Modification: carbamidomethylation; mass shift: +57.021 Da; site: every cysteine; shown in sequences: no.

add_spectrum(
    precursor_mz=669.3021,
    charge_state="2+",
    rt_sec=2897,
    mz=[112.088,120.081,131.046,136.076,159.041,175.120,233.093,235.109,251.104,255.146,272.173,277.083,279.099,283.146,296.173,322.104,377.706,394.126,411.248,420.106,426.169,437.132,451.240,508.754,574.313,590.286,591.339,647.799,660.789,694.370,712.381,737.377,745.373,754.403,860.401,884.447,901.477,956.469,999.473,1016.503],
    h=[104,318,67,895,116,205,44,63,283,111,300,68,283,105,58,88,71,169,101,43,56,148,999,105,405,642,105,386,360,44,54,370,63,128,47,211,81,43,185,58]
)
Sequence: (carb)-DYDFYYRPR
Confidence in the match: 99%
Molecular formula: C62H80N16O18
Precursor mass error: +4.5 ppm
Protein: Titin (TTN, Q8WZ42)
Residues: 33002-33010
Observed mass: 1336.590 Da
Stretches of unproven order: Y6-R7
Ions assigned: [(175.120, "y1"), (272.173, "y2"), (591.339, "y4"), (296.173, "y4 2+"), (754.403, "y5"), (377.706, "y5 2+"), (901.477, "y6"), (451.240, "y6 2+"), (1016.503, "y7"), (508.754, "y7 2+"), (590.286, "y8 2+"), (159.041, "b1"), (322.104, "b2"), (437.132, "b3"), (255.146, "y2-NH3"), (411.248, "y3-NH3"), (574.313, "y4-NH3"), (737.377, "y5-NH3"), (884.447, "y6-NH3"), (999.473, "y7-NH3"), (131.046, "a1"), (660.789, "prec-NH3 2+"), (251.104, "internal-YD-CO"), (279.099, "internal-YD"), (426.169, "internal-YDF"), (112.088, "imm(R-NH3)"), (120.081, "imm(F)"), (136.076, "imm(Y)")]

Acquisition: Species sampled: Homo sapiens. Recorded for this sample: clinical group: histologically normal; time: adult; material: heart; extract: basic reversed-phase peptide fractionation; method: basic reversed-phase fractionation, LTQ Orbitrap Velos; fraction: 14. Fragmented by HCD.